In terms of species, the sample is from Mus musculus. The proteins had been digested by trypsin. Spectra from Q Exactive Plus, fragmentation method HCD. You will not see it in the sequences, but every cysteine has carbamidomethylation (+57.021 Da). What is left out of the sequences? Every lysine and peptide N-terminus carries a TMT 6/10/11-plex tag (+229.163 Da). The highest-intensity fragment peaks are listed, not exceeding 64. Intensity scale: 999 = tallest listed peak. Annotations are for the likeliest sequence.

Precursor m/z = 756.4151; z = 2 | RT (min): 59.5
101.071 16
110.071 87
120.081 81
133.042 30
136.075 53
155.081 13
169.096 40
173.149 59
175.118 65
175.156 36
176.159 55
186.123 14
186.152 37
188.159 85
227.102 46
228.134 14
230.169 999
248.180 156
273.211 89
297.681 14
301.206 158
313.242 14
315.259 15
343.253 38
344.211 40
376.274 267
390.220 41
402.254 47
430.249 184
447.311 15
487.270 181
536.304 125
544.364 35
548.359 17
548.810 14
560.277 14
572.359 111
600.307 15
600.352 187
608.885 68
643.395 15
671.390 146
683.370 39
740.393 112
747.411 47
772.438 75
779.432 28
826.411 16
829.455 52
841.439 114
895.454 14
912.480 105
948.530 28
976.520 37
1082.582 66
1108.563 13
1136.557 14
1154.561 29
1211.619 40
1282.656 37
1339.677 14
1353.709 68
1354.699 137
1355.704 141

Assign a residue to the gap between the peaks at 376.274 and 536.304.
The spacing of 160.030 matches cysteine (C) with carbamidomethylation, whose residue mass is 160.031.

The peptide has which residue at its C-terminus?
Lysine, K.

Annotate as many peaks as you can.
[(230.169, "whole tag"), (376.274, "y1"), (600.352, "b4"), (430.249, "b2"), (487.270, "b3"), (301.206, "b1"), (671.390, "b5"), (536.304, "y2"), (841.439, "y5"), (740.393, "y4"), (572.359, "a4"), (912.480, "y6"), (273.211, "a1"), (120.081, "Imm-F"), (772.438, "b6"), (1082.582, "y8"), (829.455, "b7"), (402.254, "a2"), (747.411, "p-H2O²⁺"), (1211.619, "y9"), (683.370, "y3"), (976.520, "b8"), (133.042, "Imm-C(cam)"), (948.530, "a8"), (643.395, "a5"), (895.454, "y6-NH3"), (1136.557, "b9"), (1108.563, "a9")]

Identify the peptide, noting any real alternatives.
* AEGLATGFCK [99%]